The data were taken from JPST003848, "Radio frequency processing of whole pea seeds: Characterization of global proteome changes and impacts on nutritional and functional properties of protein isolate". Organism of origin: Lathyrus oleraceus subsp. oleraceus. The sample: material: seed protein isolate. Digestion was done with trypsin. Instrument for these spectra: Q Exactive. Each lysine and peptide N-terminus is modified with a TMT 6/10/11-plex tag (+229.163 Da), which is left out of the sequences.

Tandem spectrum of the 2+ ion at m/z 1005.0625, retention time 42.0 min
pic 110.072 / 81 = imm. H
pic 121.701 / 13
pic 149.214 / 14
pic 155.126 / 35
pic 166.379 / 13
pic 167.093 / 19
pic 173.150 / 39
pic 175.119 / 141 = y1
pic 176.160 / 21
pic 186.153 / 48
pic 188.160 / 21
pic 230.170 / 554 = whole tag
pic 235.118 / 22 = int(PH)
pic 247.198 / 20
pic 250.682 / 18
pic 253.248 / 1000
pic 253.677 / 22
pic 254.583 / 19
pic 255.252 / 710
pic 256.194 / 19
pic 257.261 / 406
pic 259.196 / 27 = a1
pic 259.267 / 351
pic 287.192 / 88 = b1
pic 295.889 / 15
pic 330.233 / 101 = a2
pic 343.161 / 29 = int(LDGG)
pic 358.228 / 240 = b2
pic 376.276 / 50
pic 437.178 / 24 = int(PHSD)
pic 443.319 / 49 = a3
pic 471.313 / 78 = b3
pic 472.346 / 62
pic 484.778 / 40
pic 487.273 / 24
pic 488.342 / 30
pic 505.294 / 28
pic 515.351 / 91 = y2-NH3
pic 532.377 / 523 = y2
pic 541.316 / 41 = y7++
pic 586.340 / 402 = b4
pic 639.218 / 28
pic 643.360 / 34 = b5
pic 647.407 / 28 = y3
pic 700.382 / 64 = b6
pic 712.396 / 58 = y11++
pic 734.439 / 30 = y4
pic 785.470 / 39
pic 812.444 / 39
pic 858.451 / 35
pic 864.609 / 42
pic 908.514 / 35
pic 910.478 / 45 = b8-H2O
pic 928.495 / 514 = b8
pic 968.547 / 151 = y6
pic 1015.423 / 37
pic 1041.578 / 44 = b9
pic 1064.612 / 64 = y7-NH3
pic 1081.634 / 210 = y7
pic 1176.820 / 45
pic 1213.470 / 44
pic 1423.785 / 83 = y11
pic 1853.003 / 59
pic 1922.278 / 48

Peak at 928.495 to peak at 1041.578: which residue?
With a residue mass of 113.084, leucine or isoleucine (L/I) matches the gap of 113.083.

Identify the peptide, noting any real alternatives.
GALDGGLDIPHSDKR
Chance of being right: 0.99
Lower-ranked matches: none close

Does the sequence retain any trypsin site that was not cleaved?
Yes; the enzyme missed 1, after K14.

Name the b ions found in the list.
b1, b2, b3, b4, b5, b6, b8 and b9.

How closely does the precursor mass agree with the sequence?
The calculated m/z is 1005.0626, so the error is -0.1 ppm.